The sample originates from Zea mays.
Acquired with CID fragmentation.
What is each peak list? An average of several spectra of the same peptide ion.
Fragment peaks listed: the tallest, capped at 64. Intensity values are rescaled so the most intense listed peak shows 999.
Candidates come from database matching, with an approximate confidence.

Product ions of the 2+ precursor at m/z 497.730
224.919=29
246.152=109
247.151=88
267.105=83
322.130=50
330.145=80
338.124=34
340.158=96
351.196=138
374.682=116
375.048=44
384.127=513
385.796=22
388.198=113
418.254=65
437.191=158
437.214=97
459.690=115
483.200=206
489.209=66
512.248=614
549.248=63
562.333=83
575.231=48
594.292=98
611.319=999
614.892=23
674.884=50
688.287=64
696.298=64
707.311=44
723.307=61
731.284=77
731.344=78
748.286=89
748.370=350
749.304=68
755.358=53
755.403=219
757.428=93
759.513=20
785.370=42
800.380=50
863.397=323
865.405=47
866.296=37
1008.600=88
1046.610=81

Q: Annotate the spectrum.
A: y2 (246.152), internal-HE (267.105), y6++ (374.682), b3 (384.127), internal-VHEA (437.214), b4 (483.200), prec-NH3++ (489.209), y4 (512.248), y5-NH3 (594.292), y5 (611.319), b6-H2O (731.284), y6-NH3 (731.344), y6 (748.370), b6 (749.304), y7 (863.397)

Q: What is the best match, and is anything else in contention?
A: MDHVHEAR
Probability: 99%
Could also be: nothing close

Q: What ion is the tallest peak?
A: At m/z 611.319: y5, corresponding to the last 5 residues (VHEAR), charge 1+.

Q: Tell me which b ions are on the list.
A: b3, b4 and b6.

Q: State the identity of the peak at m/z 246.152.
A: The ion at m/z 246.152 is y2, corresponding to the last 2 residues (AR), charge 1+.

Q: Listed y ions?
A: y2, y4, y5, y6 and y7.